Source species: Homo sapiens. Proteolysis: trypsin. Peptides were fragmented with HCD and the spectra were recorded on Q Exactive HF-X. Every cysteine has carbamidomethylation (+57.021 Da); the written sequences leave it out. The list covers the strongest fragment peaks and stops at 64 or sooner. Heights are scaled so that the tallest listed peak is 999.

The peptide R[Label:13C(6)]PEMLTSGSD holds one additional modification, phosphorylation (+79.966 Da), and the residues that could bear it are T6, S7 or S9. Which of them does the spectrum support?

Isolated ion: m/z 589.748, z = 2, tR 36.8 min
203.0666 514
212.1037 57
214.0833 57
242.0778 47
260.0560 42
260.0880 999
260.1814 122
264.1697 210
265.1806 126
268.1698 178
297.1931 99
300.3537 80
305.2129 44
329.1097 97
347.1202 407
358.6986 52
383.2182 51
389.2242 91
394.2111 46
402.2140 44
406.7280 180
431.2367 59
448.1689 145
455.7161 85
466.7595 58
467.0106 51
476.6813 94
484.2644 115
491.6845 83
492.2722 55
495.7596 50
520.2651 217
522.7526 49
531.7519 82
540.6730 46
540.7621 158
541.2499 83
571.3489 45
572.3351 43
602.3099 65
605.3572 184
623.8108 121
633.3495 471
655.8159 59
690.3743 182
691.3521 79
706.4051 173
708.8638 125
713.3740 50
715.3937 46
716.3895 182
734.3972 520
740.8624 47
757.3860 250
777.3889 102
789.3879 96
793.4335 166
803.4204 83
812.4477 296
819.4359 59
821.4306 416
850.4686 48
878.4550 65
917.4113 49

The answer is S9, corresponding to R[Label:13C(6)]PEMLTSGS[Phospho]D. With the modification on S9 there is a fit to b7 at 821.4306 and b8 at 878.4550; with it on S7 there is not. ion(s): b6 at 734.3972, b7 at 821.4306 and b8 at 878.4550 | fits: S9 | does not fit: T6.

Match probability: 98%
Annotation:
- y2-H3PO4, 203.0666
- y3-H3PO4, 260.0880
- b2, 260.1814
- y4-H3PO4, 347.1202
- b6-H2O²⁺, 358.6986
- b3, 389.2242
- b7-H2O²⁺, 402.2140
- y5-H3PO4, 448.1689
- a4, 492.2722
- b4, 520.2651
- parent-H3PO4²⁺, 540.7621
- a5, 605.3572
- b5, 633.3495
- a6, 706.4051
- b6-H2O, 716.3895
- b6, 734.3972
- a7, 793.4335
- b7-H2O, 803.4204
- b7, 821.4306
- b8, 878.4550